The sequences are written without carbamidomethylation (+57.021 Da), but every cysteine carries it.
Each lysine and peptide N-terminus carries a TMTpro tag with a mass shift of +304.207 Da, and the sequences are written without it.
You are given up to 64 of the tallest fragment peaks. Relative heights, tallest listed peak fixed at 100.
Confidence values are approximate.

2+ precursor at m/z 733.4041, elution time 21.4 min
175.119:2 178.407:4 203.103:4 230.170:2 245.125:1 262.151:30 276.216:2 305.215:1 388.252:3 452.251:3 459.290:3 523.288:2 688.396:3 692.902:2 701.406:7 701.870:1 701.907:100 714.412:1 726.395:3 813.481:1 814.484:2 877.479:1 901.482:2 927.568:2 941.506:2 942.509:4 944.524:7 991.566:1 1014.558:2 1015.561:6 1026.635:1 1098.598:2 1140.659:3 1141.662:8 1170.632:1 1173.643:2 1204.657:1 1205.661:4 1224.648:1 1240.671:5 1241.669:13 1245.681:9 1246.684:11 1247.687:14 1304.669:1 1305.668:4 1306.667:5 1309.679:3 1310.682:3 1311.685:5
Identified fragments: 175.119 (y1); 245.125 (y2-NH3); 262.151 (y2); 305.215 (tag ion); 452.251 (b1); 459.290 (b2-CH4SO); 523.288 (b2); 688.396 (y6); 701.406 (prec-CH4SO²⁺); 714.412 (b5-CH4SO); 813.481 (b6-CH4SO); 877.479 (b6); 1014.558 (y10); 1140.659 (b9-CH4SO); 1204.657 (b9)
Matches: {"M(+15.99)APASVLVDSR": "secure, 99%"}
Molecular formula: C56[13C]7H109N15[15N]2O20S
Explained intensity: 21%
Backbone bonds with an ion: 6 of 10
Protein: Zinc phosphodiesterase ELAC protein 2 (ELAC2, Q9BQ52)

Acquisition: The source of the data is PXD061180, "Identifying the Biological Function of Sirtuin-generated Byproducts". The sample material stems from Homo sapiens. Experimental condition: strain: HCT116; material: cell lysate; extract: soluble fraction after 48-58 °C heat gradient; multiplexed treatments: water control, O-acetyl-ADP-ribose, ADP-ribose, nicotinamide, NAD, AMP (1 mM each). The protease here was trypsin. Mass spectrometer: Orbitrap Fusion Lumos. Fragmentation method: HCD.